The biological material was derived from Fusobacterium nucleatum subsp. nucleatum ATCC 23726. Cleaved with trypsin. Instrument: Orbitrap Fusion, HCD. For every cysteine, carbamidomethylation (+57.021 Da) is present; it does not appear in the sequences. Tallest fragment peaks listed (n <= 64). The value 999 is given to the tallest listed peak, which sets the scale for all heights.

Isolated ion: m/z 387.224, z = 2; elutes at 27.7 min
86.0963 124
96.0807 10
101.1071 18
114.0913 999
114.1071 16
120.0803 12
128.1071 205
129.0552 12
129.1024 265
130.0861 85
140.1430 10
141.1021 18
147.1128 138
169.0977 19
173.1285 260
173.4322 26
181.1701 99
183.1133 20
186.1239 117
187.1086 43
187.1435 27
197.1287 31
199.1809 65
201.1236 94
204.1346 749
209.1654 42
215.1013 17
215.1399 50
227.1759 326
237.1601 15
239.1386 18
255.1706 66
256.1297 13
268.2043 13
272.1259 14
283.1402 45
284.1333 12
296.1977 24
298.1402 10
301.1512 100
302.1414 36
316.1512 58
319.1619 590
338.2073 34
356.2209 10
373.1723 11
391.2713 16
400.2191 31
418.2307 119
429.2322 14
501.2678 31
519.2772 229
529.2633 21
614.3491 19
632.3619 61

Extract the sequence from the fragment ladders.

Given a precursor m/z of 387.224 and a charge of 2+, the neutral mass equals 772.433 Da.

Starting from water plus a proton (19.018), the y series reads from the C-terminus:
y1 147.1128: +128.0950 = K
y2 204.1346: +57.0218 = G
y3 319.1619: +115.0273 = D
y4 418.2307: +99.0688 = V
y5 519.2772: +101.0465 = T
y6 632.3619: +113.0847 = L/I
MH+ exceeds the last y ion by 141.08, corresponding to V with the terminal +42.01

From the N-terminus, the b series, with one proton (1.007) as its origin:
b 255.1706: +254.1633 = residues left unassigned
b 356.2209: +101.0503 = T

Matched peptide: [Acetyl]-VLTVDGK. Calculated mass: 772.433 Da. These steps cannot tell L from I.

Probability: 90%
Identified fragments:
a1: 114.0913
y2: 204.1346
y3: 319.1619
a2: 227.1759
y1-H2O: 129.1024
internal TV-CO: 173.1285
y5: 519.2772
y1: 147.1128
L/I immonium: 86.0963
y4: 418.2307
y2-H2O: 186.1239
y3-H2O: 301.1512
internal TV: 201.1236
y1-NH3: 130.0861
b2: 255.1706
y6: 632.3619
internal TVD: 316.1512
internal LT: 215.1399
y2-NH3: 187.1086
b3-H2O: 338.2073
y4-H2O: 400.2191
y5-H2O: 501.2678
internal LT-H2O: 197.1287
internal LT-CO: 187.1435
internal TV-H2O: 183.1133
y6-H2O: 614.3491
K immonium: 101.1071
internal VD: 215.1013
b2-H2O: 237.1601
internal LTVD: 429.2322
internal VDG: 272.1259
internal TVDG: 373.1723
b3: 356.2209
internal TVD-H2O: 298.1402